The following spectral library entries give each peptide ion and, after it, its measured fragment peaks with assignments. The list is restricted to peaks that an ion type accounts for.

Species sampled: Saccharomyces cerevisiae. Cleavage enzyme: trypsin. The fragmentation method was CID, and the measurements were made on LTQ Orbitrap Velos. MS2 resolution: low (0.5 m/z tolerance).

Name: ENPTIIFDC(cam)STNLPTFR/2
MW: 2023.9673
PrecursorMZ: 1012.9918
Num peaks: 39
406.14 133 y3-NH3
424.21 89 b4-H2O
520.27 999 y4
521.25 170 y4 13C
537.21 223 b5-H2O
555.33 57 b5
633.38 339 y5
634.36 65 y5 13C
650.34 81 b6-H2O
668.41 116 b6
747.39 159 y6
748.39 51 y6 13C
798.47 51 b7-NH3
815.37 73 b7
848.50 154 y7
849.44 57 y7 13C
882.70 106 y15-H2O 2+
891.63 624 y15 2+
930.43 88 b8
935.50 156 y8
936.57 64 y8 13C
948.60 46 y16 2+
1095.58 277 y9
1096.54 130 y9 13C
1210.60 515 y10
1211.53 188 y10 13C
1278.61 46 b11
1357.67 765 y11
1358.66 364 y11 13C
1374.69 51 b12-H2O
1392.64 125 b12
1393.65 85 b12 13C
1470.72 873 y12
1471.72 454 y12 13C
1487.64 231 b13-H2O
1505.68 350 b13
1506.70 348 b13 13C
1583.87 67 y13
1584.92 55 y13 13C
Assignment confidence: 99%

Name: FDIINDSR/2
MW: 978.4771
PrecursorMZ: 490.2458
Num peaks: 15
175.14 44 y1
235.01 112 a2
262.13 461 y2
263.07 288 b2
348.18 52 a3
358.30 52 b3-H2O
376.18 359 b3
377.17 122 y3
461.31 139 a4
471.25 129 b4-H2O
603.43 56 b5
604.34 999 y5
605.33 77 y5 13C
717.41 719 y6
832.45 86 y7
Assignment confidence: 99%

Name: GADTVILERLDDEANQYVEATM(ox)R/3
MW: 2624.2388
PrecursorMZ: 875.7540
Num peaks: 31
423.23 128 y3
494.28 239 y4
605.29 131 y5-H2O
623.29 756 y5
624.37 211 y5 13C
722.33 999 y6
723.37 245 y6 13C
750.02 218 b14 2+
806.79 166 b15 2+
885.52 435 y7
886.53 189 y7 13C
943.77 707 b17-H2O 2+
952.72 747 b17 2+
955.61 107 b9
978.69 222 y16 2+
993.26 349 b18-H2O 2+
1002.22 719 b18 2+
1013.52 166 y8
1035.25 245 y17 2+
1066.74 396 b19 2+
1068.52 202 b10
1091.79 517 y18 2+
1127.65 113 y9
1152.86 173 b21 2+
1183.79 194 b11
1184.76 106 b11 13C
1226.41 105 b22 2+
1298.72 183 b12
1299.77 104 b12 13C
1427.72 123 b13
1498.83 121 b14
Assignment confidence: 99%

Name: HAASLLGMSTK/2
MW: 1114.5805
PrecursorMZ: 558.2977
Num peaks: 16
209.06 397 b2
262.12 202 b3-H2O
480.31 118 b5
505.29 140 y5-H2O
523.26 363 y5
593.33 208 b6
636.35 205 y6
650.42 128 b7
749.48 137 y7
781.39 148 b8
836.44 406 y8
837.47 124 y8 13C
907.52 999 y9
908.51 358 y9 13C
978.54 521 y10
979.61 203 y10 13C
Assignment confidence: 99%

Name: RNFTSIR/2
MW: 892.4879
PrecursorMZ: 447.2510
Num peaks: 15
158.07 145 y1-NH3
175.08 370 y1
254.14 171 b2-NH3
375.23 251 y3
376.26 88 y3 13C
390.34 240 a3
476.29 462 y4
477.35 95 y4 13C
519.32 197 b4
588.36 192 b5-H2O
623.35 999 y5
624.38 351 y5 13C
701.38 146 b6-H2O
719.46 289 b6
737.47 177 y6
Assignment confidence: 95%